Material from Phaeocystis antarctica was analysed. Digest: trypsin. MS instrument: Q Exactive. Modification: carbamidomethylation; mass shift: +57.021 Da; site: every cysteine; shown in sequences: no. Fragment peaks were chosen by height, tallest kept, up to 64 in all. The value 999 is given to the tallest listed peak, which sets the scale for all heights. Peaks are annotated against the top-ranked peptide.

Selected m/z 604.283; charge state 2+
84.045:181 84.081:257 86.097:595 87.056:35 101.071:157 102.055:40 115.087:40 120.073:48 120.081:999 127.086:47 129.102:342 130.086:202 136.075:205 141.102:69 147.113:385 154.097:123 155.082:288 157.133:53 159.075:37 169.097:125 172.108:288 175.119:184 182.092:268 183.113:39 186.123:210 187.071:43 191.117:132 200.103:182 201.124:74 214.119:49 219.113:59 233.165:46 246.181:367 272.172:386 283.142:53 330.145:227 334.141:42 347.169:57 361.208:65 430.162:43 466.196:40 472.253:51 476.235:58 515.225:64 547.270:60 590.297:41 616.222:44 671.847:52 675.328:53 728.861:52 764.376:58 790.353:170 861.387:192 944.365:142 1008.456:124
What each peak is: 147.113 [y1]; 246.181 [y2]; 361.208 [y3]; 476.235 [y4]; 547.270 [y5]; 675.328 [y6]; 790.353 [y7]; 861.387 [y8]; 1008.456 [y9]; 200.103 [b2]; 347.169 [b3]; 129.102 [y1-18]; 130.086 [y1-17]; 182.092 [b2-18]; 330.145 [b3-17]; 515.225 [b5-18]; 944.365 [b9-18]; 101.071 [a1]; 172.108 [a2]; 159.075 [internal-AD-28]; 187.071 [internal-AD]; 191.117 [internal-AF-28]; 219.113 [internal-AF]; 334.141 [internal-FAD]; 84.045 [immonium Q-17]; 84.081 [immonium K-17]; 120.081 [immonium F]
Candidates:
1. QAFADQADDVK [near certain, 99%]
Calculated mass: 1206.5517 Da
Matched intensity: 63%
Residues the ladder does not order: Q1-A2